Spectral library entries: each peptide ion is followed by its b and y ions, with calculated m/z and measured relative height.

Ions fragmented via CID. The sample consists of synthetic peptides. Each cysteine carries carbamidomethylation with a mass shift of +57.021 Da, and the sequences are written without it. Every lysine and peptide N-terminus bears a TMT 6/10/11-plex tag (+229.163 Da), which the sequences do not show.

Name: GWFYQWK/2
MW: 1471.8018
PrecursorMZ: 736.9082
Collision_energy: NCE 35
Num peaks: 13
287.192 32 b1
376.276 58 y1
473.271 65 b2
562.355 100 y2
593.816 8 y6²⁺
620.339 77 b3
690.414 57 y3
783.403 55 b4
853.477 89 y4
911.461 94 b5
1000.545 80 y5
1097.541 32 b6
1186.625 24 y6

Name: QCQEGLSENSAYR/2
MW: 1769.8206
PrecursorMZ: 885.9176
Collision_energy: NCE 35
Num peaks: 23
338.182 3 y2
358.229 28 b1
409.219 4 y3
496.251 8 y4
518.259 17 b2
610.294 63 y5
646.318 30 b3
739.337 11 y6
775.361 87 b4
826.369 39 y7
832.382 33 b5
939.453 9 y8
945.466 62 b6
996.474 100 y9
1032.498 22 b7
1125.517 31 y10
1161.541 56 b8
1253.576 20 y11
1275.584 18 b9
1362.616 13 b10
1413.606 56 y12
1433.653 26 b11
1596.716 34 b12

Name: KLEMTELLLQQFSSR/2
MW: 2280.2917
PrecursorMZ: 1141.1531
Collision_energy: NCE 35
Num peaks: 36
349.183 3 y3
433.230 1 y7²⁺
489.772 6 y8²⁺
496.251 12 y4
546.314 3 y9²⁺
587.428 81 b1
624.310 15 y5
652.388 55 b7²⁺
700.512 35 b2
708.930 62 b8²⁺
752.369 27 y6
765.472 20 b9²⁺
791.401 2 y13²⁺
829.555 100 b3
847.943 6 y14²⁺
865.453 38 y7
893.531 23 b11²⁺
960.595 26 b4
967.065 9 b12²⁺
978.537 35 y8
1010.581 8 b13²⁺
1054.097 23 b14²⁺
1061.643 35 b5
1091.621 69 y9
1190.686 64 b6
1220.663 22 y10
1303.770 65 b7
1321.711 40 y11
1416.854 78 b8
1452.752 89 y12
1529.938 55 b9
1581.794 55 y13
1657.996 30 b10
1694.878 93 y14
1786.055 13 b11
1933.123 7 b12